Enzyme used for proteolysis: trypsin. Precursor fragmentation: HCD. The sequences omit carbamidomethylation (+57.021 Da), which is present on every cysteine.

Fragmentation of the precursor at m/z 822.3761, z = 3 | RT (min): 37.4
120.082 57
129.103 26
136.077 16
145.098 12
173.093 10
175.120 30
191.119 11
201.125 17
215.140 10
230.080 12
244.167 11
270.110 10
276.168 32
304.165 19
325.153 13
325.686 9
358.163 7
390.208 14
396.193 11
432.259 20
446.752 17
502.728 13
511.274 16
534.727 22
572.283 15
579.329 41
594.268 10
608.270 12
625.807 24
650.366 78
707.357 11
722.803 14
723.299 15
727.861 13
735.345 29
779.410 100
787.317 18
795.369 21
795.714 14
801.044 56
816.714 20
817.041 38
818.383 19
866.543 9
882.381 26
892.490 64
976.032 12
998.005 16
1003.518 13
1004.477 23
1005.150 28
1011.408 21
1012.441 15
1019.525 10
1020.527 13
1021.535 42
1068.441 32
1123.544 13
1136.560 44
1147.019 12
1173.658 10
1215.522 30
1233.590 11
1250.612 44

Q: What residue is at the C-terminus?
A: R, that is, arginine.

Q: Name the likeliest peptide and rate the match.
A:
* TADRQYM[+15.9949]EGFNDELEAFKER | 0.99

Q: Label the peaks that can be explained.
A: 175.120 is y(1)+; 304.165 is y(2)+; 432.259 is y(3)+; 579.329 is y(4)+; 650.366 is y(5)+; 325.686 is y(5)++; 779.410 is y(6)+; 390.208 is y(6)++; 892.490 is y(7)+; 446.752 is y(7)++; 1021.535 is y(8)+; 511.274 is y(8)++; 1136.560 is y(9)+; 1250.612 is y(10)+; 625.807 is y(10)++; 727.861 is y(12)++; 1147.019 is y(18)++; 173.093 is b(2)+; 572.283 is b(5)+; 735.345 is b(6)+; 882.381 is b(7)+; 1068.441 is b(9)+; 534.727 is b(9)++; 1215.522 is b(10)+; 608.270 is b(10)++; 722.803 is b(12)++; 787.317 is b(13)++; 1003.518 is y(8)-H2O+; 1233.590 is y(10)-NH3+; 270.110 is b(3)-H2O+; 818.383 is b(7)-CH4SO+; 145.098 is a(2)+; 801.044 is prec-CH4SO+++; 816.714 is prec-NH3+++; 230.080 is int ND; 358.163 is int DEL; 120.082 is F immonium; 136.077 is Y immonium; 723.299 is b(12)++ isotope

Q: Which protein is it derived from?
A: Hsp90 co-chaperone Cdc37 (CDC37, Q16543), residues 243 to 262.

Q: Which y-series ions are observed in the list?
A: y1, y2, y3, y4, y5, y6, y7, y8, y9, y10, y12 and y18.

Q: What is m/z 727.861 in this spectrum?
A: At m/z 727.861: y(12)++, corresponding to the last 12 residues (GFNDELEAFKER), charge 2+.